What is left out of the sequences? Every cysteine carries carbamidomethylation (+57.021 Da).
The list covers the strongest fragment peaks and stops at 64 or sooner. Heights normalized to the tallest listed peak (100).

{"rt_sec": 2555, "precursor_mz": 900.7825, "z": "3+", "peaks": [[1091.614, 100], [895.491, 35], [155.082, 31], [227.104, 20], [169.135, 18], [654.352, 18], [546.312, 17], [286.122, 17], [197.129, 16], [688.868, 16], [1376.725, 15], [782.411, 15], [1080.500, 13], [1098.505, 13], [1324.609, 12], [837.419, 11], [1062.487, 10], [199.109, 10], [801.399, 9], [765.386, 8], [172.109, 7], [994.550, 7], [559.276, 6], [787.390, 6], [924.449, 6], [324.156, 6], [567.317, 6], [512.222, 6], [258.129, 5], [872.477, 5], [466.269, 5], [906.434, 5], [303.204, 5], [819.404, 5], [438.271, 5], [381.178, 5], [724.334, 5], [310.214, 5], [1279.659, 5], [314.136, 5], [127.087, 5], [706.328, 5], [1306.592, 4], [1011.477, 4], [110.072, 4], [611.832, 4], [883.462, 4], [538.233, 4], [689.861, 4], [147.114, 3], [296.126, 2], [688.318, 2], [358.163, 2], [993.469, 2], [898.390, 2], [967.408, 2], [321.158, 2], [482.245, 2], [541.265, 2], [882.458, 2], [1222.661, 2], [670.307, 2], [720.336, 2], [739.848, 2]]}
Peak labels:
mz,ion
147.114,y1 +K
303.204,y3 +GV
466.269,y4 +Y
567.317,y5 +T
654.352,y6 +S
782.411,y7 +Q
895.491,y8 +I
994.550,y9 +V
1091.614,y10 +P
546.312,y10^2
1222.661,y11 +M
611.832,y11^2
1376.725,y13 +PG
688.868,y13^2
837.419,b8
924.449,b9 +S
1011.477,b10 +S
1098.505,b11 +S
1324.609,b13 +PE
739.848,b15^2 +PG
765.386,y7-NH3
720.336,b7-H2O
819.404,b8-H2O
906.434,b9-H2O
993.469,b10-H2O
1080.500,b11-H2O
1306.592,b13-H2O
127.087,int. PG-CO
155.082,int. PG
169.135,int. PV-CO
197.129,int. PV
199.109,int. PE-CO
227.104,int. PE
286.122,int. PGM
296.126,int. PSE-H2O
310.214,int. PVI
314.136,int. PSE
324.156,int. PEP
381.178,int. PEPG
438.271,int. PVIQ
482.245,int. PGMPV
512.222,int. PEPGM
110.072,immonium H
Peptide: LPSEHSSVSSSPEPGMPVIQSTYGVK
Estimated probability: 99%
Also possible: n/a
Intensity explained: 84%; Cleavages seen: 15 of 25; Source protein: Transcription factor SOX-5 (SOX5, P35711); Residues: 691-716; Measured neutral mass: 2699.326 Da

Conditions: Source species: Homo sapiens. Fragmented using HCD.